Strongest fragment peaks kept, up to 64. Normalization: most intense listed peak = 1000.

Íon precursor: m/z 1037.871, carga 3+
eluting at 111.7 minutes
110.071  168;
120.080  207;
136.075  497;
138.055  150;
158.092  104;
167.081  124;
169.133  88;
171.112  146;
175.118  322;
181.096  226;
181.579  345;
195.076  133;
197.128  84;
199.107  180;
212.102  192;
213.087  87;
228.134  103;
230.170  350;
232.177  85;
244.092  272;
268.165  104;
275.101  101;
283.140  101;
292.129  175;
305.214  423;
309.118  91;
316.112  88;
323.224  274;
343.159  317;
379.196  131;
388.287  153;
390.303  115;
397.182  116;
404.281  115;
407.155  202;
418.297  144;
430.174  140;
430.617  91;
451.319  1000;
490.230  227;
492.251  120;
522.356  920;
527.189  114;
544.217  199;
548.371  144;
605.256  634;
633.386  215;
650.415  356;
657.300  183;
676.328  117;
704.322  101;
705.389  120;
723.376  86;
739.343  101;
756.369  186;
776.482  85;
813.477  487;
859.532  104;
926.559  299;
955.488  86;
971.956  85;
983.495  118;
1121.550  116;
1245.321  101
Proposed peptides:
  NPNAM(ox)LVNLEEGLAPTYQDVLYQAK(tmtpro)	good, 90%
Modifications: oxidation on M5 and a TMTpro tag on K25
Calculated monoisotopic mass: 3110.5919 Da
Bonds covered: 11 of 24
Precursor neutral mass: 3110.591 Da
Annotation:
451.319  y1
522.356  y2
650.415  y3
813.477  y4
926.559  y5
212.102  b2
397.182  b4
544.217  b5
657.300  b6
756.369  b7
983.495  b9
633.386  y3-NH3
195.076  b2-NH3
309.118  b3-NH3
527.189  b5-NH3
739.343  b7-NH3
283.140  PNA internal
316.112  EEG internal
343.159  QDV internal
407.155  YQD internal
430.174  PNAM(ox) internal
490.230  PTYQ internal
605.256  PTYQD internal
704.322  PTYQDV internal
136.075  imm. Y
305.214  cleaved tag

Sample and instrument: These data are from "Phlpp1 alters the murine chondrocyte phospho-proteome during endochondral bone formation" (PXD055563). Sampled organism(s): Mus musculus. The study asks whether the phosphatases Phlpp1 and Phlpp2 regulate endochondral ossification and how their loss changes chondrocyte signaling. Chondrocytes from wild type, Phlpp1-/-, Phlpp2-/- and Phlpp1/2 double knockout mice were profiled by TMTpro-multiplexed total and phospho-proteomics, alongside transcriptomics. The sample: material: chondrocytes; extract: total protein (unenriched); fraction: 09. Digested with trypsin. The mass spectrometer used for acquisition was Orbitrap Fusion Lumos.